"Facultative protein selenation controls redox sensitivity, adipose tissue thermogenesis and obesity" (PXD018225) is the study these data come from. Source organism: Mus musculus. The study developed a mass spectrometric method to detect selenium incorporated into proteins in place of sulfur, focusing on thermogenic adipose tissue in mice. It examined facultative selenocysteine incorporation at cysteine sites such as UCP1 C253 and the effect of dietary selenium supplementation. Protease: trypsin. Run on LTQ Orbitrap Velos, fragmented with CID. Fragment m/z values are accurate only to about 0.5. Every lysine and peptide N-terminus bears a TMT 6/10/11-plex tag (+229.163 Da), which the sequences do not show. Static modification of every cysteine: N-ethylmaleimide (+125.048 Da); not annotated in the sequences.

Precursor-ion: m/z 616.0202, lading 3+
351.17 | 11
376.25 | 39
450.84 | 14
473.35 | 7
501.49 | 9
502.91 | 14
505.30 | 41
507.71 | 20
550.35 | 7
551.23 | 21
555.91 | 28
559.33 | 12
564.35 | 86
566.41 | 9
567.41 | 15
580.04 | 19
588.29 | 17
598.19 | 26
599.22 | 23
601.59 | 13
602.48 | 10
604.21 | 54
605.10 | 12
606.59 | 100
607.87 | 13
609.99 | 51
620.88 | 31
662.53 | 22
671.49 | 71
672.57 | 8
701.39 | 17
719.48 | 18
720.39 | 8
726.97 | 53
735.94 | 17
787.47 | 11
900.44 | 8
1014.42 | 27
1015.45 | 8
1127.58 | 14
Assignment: ESCILNLLTEK (99%)
Modified residues: only the fixed ones
Formula: C76[13C]8H142N16[15N]2O25S
Precursor mass error: +3.5 ppm
Matched intensity: 57%
Cleavages seen: 7 of 10
Protein: Nitric oxide-associated protein 1 (Noa1, Q9JJG9)
Measured neutral mass: 1845.039 Da
Order taken from the database: E1-I4
Identified fragments: 376.25 = y1, 450.84 = b5^2, 505.30 = y2, 507.71 = b6^2, 564.35 = b7^2, 588.29 = y3-H2O, 609.99 = p-H2O^3, 620.88 = b8^2, 662.53 = b9-H2O^2, 671.49 = b9^2, 701.39 = y4-H2O or y9^2, 719.48 = y4, 720.39 = y4 M+1, 726.97 = b10-H2O^2, 787.47 = b4, 900.44 = b5, 1014.42 = b6, 1015.45 = b6 M+1, 1127.58 = b7